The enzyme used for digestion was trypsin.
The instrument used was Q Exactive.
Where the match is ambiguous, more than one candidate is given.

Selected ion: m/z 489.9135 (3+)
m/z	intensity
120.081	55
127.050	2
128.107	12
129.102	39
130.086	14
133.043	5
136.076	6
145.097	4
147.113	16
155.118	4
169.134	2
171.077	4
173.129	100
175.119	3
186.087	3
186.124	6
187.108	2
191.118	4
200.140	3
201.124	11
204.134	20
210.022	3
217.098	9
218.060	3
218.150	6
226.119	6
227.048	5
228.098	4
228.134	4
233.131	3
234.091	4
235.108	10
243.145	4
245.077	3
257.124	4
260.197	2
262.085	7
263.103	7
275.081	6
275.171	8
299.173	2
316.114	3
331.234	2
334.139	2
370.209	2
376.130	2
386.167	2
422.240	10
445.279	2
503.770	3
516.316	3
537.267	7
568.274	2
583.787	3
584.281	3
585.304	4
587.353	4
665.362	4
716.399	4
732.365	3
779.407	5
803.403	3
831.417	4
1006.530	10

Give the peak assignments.
- 147.11: y1 +K
- 204.13: y2 +G
- 275.17: y3 +A
- 422.24: y4 +F
- 537.27: y5 +D
- 665.36: y6 +K
- 779.41: y7 +N
- 1006.53: y10 +GGL
- 503.77: y10²⁺
- 583.79: y11²⁺ +C[+57.0215]
- 201.12: b2 +TV
- 129.10: y1-H2O
- 130.09: y1-NH3
- 186.12: y2-H2O
- 187.11: y2-NH3
- 173.13: a2
- 200.14: int. LN-CO
- 218.06: int. C[+57.0215]G
- 228.13: int. LN
- 234.09: int. TC[+57.0215]-CO
- 235.11: int. DF-CO
- 243.15: int. NK
- 262.09: int. TC[+57.0215]
- 263.10: int. DF
- 275.08: int. C[+57.0215]GG
- 334.14: int. DFA
- 376.13: int. TC[+57.0215]GG
- 120.08: imm F
- 133.04: imm C(cam)

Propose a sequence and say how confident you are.
TVTC[+57.0215]GGLNKDFAGK
How sure: 0.99